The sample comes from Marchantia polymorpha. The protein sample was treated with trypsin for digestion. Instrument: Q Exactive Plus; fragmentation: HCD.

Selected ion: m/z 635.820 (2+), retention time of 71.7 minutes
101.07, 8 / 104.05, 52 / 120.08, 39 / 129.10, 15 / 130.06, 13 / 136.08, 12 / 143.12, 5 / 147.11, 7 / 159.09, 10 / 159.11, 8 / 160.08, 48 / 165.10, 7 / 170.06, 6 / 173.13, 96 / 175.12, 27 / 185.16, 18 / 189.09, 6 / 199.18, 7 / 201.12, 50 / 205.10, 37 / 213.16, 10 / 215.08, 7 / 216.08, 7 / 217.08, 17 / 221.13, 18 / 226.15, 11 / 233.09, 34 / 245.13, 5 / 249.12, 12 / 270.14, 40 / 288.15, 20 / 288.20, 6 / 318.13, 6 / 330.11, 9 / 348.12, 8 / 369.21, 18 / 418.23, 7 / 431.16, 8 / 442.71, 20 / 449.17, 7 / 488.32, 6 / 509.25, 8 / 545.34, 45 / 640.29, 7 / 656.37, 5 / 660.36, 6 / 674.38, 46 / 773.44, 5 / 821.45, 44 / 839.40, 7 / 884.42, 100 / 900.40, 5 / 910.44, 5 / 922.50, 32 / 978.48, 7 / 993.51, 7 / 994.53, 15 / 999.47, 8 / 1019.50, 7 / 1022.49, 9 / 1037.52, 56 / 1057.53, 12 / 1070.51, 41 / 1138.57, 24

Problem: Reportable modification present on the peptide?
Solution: The answer is no.

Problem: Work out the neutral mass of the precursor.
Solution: 1269.625 Da, i.e. (m/z − 1.00728) × 2.

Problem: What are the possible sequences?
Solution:
  TVSVPFMTSSSK (confidence 99%)

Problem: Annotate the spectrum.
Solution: 104.05 imm M; 120.08 imm F; 129.10 y1-H2O; 147.11 y1; 173.13 a2; 189.09 int(TS); 201.12 b2; 205.10 int(MT-CO); 215.08 int(MT-H2O); 233.09 int(MT); 245.13 int(PF); 270.14 b3-H2O; 288.15 b3; 369.21 b4-H2O; 442.71 y8++; 509.25 y5; 640.29 y6; 884.42 y8; 1070.51 y10

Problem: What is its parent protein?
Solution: Serpin domain-containing protein (AXG93_4461s1320, A0A176WRI7), residues 199 to 210; it is shared, with other genes numbering 1.

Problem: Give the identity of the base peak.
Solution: That's y8 at m/z 884.42, in other words the last 8 residues (PFMTSSSK), charge 1+.

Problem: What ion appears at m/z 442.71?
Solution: Peak m/z 442.71 -> y8++: the last 8 residues (PFMTSSSK), charge 2+.